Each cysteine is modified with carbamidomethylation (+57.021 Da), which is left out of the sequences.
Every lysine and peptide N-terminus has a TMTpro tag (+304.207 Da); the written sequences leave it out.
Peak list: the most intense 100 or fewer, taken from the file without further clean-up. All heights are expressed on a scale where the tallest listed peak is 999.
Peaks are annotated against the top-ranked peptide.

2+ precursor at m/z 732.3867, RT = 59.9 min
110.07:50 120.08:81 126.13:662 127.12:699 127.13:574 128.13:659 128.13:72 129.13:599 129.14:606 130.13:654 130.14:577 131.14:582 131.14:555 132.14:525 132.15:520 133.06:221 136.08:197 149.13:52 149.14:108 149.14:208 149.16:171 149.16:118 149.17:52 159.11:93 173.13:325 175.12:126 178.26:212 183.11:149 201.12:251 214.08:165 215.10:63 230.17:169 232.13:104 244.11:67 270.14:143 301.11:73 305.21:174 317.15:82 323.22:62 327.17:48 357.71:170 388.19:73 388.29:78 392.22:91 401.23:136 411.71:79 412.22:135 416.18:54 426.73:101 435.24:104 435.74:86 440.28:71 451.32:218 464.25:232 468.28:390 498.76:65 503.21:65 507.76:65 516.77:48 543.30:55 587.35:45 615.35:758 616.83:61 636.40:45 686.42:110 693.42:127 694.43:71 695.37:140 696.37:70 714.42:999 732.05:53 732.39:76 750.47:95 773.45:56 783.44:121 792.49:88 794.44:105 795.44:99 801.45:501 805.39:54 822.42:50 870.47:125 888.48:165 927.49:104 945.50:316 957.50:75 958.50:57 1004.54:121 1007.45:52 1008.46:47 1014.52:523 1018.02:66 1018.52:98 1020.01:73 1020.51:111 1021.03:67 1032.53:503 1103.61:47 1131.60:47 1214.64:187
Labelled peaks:
120.08  immonium F
126.13  tag reporter
127.12  tag reporter
127.13  tag reporter
128.13  tag reporter
128.13  tag reporter
129.13  tag reporter
129.14  tag reporter
130.13  tag reporter
130.14  tag reporter
131.14  tag reporter
131.14  tag reporter
132.14  tag reporter
132.15  tag reporter
136.08  immonium Y
173.13  int(VT-CO)
183.11  int(VT-H2O)
201.12  int(VT)
215.10  y2-NH3
232.13  y2
305.21  tag ion
440.28  a1
468.28  b1
587.35  a2
615.35  b2
686.42  a3
714.42  b3
732.39  prec++
773.45  a4
783.44  b4-H2O
801.45  b4
870.47  b5-H2O
888.48  b5
927.49  b6-H2O
945.50  b6
1004.54  a7
1014.52  b7-H2O
1032.53  b7
1103.61  a8
1131.60  b8
1214.64  b9-H2O
Proposed peptides:
- YFVSSGSVTVN - 0.99
Mods: only the fixed ones; Formula: C60[13C]7H103N13[15N]2O21; Monoisotopic mass: 1462.7628 Da; Error: -2.7 ppm; Matched intensity: 71%; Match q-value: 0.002; Protein: ATP synthase F(1) complex subunit delta, mitochondrial (Atp5f1d, Q9D3D9); Taxon: Mus musculus; Measured neutral mass: 1462.759 Da; Termini: one end was not made by the enzyme; Order taken from the database: V10-N11

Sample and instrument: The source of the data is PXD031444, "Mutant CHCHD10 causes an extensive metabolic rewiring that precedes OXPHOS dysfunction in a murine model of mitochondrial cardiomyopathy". Origin (species): Mus musculus. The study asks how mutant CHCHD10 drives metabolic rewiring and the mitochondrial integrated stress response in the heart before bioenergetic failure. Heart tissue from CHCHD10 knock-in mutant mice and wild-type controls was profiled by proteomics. The sample: material: heart. Proteins were subjected to digestion with trypsin. How were the spectra acquired? On Orbitrap Fusion Lumos, using HCD.